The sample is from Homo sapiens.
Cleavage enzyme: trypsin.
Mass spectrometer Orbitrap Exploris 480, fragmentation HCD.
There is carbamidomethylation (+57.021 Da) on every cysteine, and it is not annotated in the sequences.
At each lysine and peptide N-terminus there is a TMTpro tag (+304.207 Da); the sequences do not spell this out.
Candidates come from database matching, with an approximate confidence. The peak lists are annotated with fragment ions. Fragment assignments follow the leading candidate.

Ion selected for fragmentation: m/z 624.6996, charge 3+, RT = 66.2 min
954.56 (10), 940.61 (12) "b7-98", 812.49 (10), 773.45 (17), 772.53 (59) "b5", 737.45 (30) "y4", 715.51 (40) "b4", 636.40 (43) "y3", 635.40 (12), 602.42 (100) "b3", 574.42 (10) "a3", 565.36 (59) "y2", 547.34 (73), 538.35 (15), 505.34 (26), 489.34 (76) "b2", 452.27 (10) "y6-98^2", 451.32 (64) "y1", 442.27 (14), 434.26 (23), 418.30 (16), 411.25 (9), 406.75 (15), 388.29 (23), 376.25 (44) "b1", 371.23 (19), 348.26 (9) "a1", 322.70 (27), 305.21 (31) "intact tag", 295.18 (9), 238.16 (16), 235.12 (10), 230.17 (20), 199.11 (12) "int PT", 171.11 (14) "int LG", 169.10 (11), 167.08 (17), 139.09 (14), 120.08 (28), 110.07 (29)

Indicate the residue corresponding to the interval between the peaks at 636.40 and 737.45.
That is a gap of 101.05, so it matches threonine (T) (residue mass 101.05).

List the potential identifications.
ALILGVS(+79.97)PTANK
Conf.: 0.99